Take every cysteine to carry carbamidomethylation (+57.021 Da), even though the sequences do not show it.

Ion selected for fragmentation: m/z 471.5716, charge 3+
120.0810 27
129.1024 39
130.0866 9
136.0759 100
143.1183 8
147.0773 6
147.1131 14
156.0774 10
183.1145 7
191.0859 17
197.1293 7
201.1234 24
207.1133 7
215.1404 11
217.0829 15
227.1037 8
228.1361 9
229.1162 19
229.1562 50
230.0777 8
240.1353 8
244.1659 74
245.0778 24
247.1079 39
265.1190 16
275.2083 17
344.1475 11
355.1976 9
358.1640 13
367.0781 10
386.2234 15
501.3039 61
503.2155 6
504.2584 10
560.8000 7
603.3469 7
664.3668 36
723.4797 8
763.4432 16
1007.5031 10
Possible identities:
1. EYLDEVYPEKK (prob. 99%)
Modified residues: none
Theoretical neutral mass: 1411.6871 Da
Explained intensity: 47%
Backbone bonds with an ion: 7 of 10
Neutral mass: 1411.693 Da
Specificity: one end was not made by the enzyme
Labelled peaks:
* 129.1024 = y1-H2O
* 130.0866 = y1-NH3
* 136.0759 = imm. Y
* 147.1131 = y1
* 265.1190 = a2
* 275.2083 = y2
* 344.1475 = int. DEV
* 355.1976 = int. PEK
* 358.1640 = int. LDE
* 501.3039 = y4
* 503.2155 = b4-H2O
* 504.2584 = y8++
* 560.8000 = y9++
* 664.3668 = y5
* 763.4432 = y6
* 1007.5031 = y8

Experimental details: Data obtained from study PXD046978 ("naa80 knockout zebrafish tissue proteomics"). The sample material stems from Danio rerio. Recorded for this sample: material: gut; genotype: wild type. Peptides were generated by digestion with trypsin. MS instrument: Orbitrap Exploris 480 | fragmentation: HCD.